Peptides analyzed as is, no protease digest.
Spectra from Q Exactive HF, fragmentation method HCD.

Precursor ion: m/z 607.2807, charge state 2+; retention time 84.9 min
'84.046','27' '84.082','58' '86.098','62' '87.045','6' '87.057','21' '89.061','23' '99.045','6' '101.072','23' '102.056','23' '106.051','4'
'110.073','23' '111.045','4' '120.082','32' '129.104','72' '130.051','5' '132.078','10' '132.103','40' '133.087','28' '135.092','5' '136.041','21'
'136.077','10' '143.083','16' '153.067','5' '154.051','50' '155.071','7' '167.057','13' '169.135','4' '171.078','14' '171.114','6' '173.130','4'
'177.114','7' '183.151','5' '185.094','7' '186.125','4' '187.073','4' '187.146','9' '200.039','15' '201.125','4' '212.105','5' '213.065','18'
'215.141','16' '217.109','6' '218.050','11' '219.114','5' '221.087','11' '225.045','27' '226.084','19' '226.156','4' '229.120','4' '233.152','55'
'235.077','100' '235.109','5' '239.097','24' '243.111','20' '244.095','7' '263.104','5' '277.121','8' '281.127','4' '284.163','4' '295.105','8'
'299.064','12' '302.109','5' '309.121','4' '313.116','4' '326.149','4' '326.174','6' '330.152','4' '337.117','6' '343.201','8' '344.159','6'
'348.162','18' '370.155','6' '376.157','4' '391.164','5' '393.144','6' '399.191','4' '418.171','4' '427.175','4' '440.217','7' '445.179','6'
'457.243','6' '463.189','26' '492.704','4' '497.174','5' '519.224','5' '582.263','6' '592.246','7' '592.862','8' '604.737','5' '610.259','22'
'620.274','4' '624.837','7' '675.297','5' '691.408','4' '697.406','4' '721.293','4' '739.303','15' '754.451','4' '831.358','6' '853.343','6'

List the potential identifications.
SM(+15.99)LDFENQTL [0.99]

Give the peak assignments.
235.077: b2; 86.098: L/I immonium; 233.152: y2; 132.103: y1; 120.082: F immonium; 84.046: E-H2O immonium; 463.189: b4; 102.056: E immonium; 101.072: Q immonium; 610.259: b5; 87.057: N immonium; 348.162: b3; 215.141: y2-H2O; 739.303: b6; 171.078: b2-CH4SO; 343.201: y3-H2O; 592.246: b5-H2O; 582.263: a5; 445.179: b4-H2O; 853.343: b7; 457.243: y4-H2O; 344.159: NQT internal; 391.164: FEN internal; 675.297: b6-CH4SO; 519.224: FENQ internal; 399.191: b4-CH4SO; 721.293: b6-H2O; 330.152: b3-H2O; 326.149: NQT-H2O internal; 284.163: b3-CH4SO; 376.157: M(+15.99)LD internal

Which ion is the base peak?
m/z 235.077, ion b2, the first 2 residues (SM), charge 1+.

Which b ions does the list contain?
b2, b3, b4, b5, b6 and b7.

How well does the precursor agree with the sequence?
Calc. m/z 607.2739, error +11.2 ppm.